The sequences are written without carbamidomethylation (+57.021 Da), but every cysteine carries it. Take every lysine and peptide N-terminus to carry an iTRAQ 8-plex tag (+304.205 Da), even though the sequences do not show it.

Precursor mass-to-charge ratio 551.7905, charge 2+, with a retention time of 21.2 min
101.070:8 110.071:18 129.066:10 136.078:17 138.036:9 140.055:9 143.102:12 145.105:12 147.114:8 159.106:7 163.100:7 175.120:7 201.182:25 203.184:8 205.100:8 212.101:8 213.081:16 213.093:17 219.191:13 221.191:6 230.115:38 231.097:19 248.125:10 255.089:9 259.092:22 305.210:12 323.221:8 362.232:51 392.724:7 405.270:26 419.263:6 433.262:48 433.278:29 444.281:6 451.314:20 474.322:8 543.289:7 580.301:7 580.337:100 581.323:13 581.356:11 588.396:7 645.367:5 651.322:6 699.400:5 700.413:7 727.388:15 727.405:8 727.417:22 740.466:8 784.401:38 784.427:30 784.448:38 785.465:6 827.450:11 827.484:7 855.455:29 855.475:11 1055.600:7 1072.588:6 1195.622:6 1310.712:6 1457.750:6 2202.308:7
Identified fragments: b3 = 580.337; b1 = 362.232; y2-H2O = 230.115; b5 = 784.427; a2 = 405.270; y2-NH3 = 231.097; tag ion = 305.210; b6 = 855.475; y2 = 248.125; imm. Q = 101.070; b4 = 727.405
Peptide: GAFFGAQT
Confidence: confident
Not ruled out: none
Modified residues: only the fixed ones; Formula: C44[13C]7H75N12[15N]O14; Precursor mass error: -8.8 ppm; Backbone bonds with an ion: 5 of 7; Protein: Ribulose bisphosphate carboxylase/oxygenase activase, chloroplastic (Ahy_A03g011375, A0A445DQJ5); Location: 496-503; Observed mass: 1101.566 Da; Order taken from the database: A2-F3, Q7-T8

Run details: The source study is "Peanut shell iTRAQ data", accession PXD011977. Biological source: Arachis hypogaea. Conditions of this sample: run type: fraction series; material: shell; extract: high-pH reversed-phase peptide fraction; itraq channels: mixed treatment conditions. Enzymatic digestion was performed using trypsin. Acquisition instrument: TripleTOF 5600.